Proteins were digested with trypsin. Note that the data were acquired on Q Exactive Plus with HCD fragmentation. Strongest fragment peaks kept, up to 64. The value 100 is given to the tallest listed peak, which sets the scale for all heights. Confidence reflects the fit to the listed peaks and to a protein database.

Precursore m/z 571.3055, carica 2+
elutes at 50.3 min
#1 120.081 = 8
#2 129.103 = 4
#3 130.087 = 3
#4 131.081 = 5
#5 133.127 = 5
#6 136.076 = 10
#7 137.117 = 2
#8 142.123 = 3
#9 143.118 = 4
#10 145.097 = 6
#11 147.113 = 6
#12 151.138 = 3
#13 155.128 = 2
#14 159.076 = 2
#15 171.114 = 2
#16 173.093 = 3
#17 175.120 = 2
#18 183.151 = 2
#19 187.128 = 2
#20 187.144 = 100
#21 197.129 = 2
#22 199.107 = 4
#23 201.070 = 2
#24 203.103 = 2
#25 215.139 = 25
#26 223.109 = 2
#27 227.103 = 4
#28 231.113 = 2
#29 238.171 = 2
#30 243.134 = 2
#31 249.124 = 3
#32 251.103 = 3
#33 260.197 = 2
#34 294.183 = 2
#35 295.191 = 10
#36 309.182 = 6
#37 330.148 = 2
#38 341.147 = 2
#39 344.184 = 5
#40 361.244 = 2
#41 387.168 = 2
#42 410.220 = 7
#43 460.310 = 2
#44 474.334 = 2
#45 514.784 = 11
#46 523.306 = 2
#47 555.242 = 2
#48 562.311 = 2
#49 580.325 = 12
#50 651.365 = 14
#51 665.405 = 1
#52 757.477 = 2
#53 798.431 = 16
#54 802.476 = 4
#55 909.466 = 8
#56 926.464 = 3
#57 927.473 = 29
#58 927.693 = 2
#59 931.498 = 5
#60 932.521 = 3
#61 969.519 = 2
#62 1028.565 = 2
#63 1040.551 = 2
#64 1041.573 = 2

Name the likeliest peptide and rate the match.
TIEFAGLDGSK[+4.0251] (99%)

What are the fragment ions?
imm. F (120.081) | y1-H2O (133.127) | int. GL-CO (143.118) | y1 (151.138) | int. GL (171.114) | a2 (187.144) | b2-H2O (197.129) | b2 (215.139) | y2 (238.171) | int. IE (243.134) | y3 (295.191) | b3 (344.184) | y4 (410.220) | y5 (523.306) | y6 (580.325) | y7 (651.365) | y8 (798.431) | y9-H2O (909.466) | y9 (927.473) | y10 (1040.551)

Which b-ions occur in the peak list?
b2 and b3.